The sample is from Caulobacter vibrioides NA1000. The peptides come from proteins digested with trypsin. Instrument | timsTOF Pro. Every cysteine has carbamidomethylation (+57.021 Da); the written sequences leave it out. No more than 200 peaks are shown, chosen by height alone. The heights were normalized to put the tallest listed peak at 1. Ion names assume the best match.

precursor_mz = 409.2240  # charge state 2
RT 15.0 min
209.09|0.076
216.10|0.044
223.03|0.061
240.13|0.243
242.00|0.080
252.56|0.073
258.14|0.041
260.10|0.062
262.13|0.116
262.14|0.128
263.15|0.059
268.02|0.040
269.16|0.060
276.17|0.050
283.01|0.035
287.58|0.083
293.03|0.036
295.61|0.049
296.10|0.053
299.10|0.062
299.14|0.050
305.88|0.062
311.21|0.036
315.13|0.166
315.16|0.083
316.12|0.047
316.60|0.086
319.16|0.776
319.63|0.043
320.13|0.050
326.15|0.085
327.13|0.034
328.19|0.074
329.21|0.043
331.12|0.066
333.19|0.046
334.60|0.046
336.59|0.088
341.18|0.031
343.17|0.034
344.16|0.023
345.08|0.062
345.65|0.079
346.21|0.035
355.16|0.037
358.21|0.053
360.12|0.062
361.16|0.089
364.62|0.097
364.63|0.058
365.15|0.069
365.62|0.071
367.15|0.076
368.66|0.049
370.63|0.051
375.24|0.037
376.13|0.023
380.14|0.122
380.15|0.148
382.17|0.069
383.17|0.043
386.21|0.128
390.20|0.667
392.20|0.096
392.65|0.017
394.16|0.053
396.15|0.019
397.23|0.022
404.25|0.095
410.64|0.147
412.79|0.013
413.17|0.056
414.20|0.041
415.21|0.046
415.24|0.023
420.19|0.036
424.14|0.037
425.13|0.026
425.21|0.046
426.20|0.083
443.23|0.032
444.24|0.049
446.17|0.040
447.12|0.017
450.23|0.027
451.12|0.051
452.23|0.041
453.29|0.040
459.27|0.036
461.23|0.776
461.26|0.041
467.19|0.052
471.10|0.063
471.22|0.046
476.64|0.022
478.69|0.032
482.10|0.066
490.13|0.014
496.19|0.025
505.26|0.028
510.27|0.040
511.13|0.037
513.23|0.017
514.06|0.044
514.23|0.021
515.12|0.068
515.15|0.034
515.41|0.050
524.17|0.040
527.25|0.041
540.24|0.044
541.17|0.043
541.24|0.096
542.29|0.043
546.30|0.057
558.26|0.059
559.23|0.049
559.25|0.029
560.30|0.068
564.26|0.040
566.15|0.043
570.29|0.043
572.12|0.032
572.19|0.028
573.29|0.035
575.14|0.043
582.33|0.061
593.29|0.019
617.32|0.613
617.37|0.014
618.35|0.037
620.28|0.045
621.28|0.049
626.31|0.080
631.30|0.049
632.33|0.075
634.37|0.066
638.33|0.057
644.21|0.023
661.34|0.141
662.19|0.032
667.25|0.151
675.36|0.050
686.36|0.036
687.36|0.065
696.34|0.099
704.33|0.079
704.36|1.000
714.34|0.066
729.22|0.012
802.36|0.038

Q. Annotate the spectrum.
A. b3-H2O+ (240.13); b3+ (258.14); y2+ (262.14); int. AAGD (315.13); y3+ (319.16); y8-NH3++ (344.16); y4+ (390.20); y5-H2O+ (443.23); y5+ (461.23); y6-H2O+ (542.29); y6+ (560.30); y7+ (617.32); y8+ (704.36)

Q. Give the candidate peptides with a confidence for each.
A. LSGVAAGDK (99%)

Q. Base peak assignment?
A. The ion observed at m/z 704.36 is y8+. It represents the last 8 residues (SGVAAGDK), charge 1+.

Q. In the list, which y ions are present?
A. y2, y3, y4, y5, y6, y7 and y8.